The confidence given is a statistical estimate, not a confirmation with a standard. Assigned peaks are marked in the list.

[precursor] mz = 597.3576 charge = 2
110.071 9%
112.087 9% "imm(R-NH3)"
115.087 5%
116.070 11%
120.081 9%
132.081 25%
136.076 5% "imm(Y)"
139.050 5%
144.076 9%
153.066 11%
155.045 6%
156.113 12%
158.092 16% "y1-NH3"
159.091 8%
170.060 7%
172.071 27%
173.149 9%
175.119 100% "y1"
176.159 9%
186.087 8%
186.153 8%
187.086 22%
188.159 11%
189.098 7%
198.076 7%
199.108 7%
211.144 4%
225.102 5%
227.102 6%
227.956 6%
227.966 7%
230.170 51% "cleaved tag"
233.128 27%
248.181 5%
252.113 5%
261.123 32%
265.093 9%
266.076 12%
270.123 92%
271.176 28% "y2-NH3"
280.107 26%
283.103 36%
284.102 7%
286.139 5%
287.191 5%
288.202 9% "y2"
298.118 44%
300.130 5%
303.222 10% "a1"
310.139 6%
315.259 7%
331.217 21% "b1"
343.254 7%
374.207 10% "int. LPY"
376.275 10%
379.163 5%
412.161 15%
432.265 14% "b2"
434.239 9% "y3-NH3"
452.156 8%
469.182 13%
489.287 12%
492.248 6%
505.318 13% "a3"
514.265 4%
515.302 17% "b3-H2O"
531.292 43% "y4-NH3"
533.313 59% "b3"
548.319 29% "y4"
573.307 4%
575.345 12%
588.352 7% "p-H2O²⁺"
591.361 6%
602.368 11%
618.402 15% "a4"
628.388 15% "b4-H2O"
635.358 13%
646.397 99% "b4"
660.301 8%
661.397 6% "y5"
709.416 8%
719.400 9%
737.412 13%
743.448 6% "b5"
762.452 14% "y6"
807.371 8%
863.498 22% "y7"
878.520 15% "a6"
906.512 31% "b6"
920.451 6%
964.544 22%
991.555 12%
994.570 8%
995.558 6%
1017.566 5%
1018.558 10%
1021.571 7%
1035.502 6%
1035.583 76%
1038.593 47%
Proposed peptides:
- (+229.16)-TTTLPYIR 99%
Mods: a TMT 6/10/11-plex tag on the N-terminus; Explained intensity: 41%; Bond coverage: 7 of 7; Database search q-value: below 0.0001; Precursor neutral mass: 1192.701 Da; Order not shown by the fragments: none

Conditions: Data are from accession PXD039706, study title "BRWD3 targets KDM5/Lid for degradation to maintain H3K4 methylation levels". The sample was taken from Drosophila melanogaster. Conditions of this sample: material: embryos; time: 18-24 h after egg laying; extract: anti-HA immunoprecipitation; mixed conditions: BRWD3-HA IP and Oregon-R control IP, 3 replicates each. The protein sample was treated with trypsin for digestion. Data were collected with HCD fragmentation on Orbitrap Fusion.